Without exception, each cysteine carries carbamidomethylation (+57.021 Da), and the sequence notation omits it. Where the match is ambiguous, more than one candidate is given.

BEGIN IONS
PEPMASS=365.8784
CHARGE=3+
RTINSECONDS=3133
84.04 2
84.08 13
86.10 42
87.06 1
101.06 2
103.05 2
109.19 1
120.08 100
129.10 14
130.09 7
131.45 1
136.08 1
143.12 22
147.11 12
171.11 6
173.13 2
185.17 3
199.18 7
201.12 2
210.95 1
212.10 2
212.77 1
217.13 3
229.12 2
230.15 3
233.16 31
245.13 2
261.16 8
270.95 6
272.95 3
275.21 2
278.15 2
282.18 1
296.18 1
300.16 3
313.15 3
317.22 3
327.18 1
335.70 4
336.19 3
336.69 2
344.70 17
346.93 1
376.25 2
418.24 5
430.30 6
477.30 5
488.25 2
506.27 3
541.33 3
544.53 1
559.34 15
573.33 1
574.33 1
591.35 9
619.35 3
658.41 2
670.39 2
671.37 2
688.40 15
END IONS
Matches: {"FLFPNTTKK": "99%"}
Modified residues: none | Precursor error: +0.9 ppm | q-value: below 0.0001 | Taxon: Bacillus atrophaeus | Measured neutral mass: 1094.613 Da | Order not shown by the fragments: F1-L2
Peak assignments: [(84.08, "immonium K-NH3"), (86.10, "immonium L/I"), (87.06, "immonium N"), (120.08, "immonium F"), (129.10, "y1-H2O"), (130.09, "y1-NH3"), (147.11, "y1"), (212.10, "int PN"), (217.13, "int FP-CO"), (230.15, "y4-H2O^2"), (233.16, "a2"), (245.13, "int FP"), (261.16, "b2"), (275.21, "y2"), (296.18, "y5^2"), (313.15, "int PNT"), (335.70, "y6-H2O^2"), (336.19, "y6-NH3^2"), (344.70, "y6^2"), (376.25, "y3"), (418.24, "y7^2"), (477.30, "y4"), (573.33, "y5-H2O"), (591.35, "y5"), (670.39, "y6-H2O"), (671.37, "y6-NH3"), (688.40, "y6")]
Further peaks fit a co-eluting peptide: AVELGLK (2+), giving b2 171.11, b3 300.16, y3 317.22, y4 430.30, y5 559.34, y6 658.41

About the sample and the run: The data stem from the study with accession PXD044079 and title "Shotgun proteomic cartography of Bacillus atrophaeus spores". The sample material stems from Bacillus atrophaeus ATCC 9372. Conditions of this sample: strain: ATCC 9372; material: spores; extract: SDS-PAGE single band, trypsin digest. Proteolytic enzyme: trypsin. Instrument: Q Exactive HF.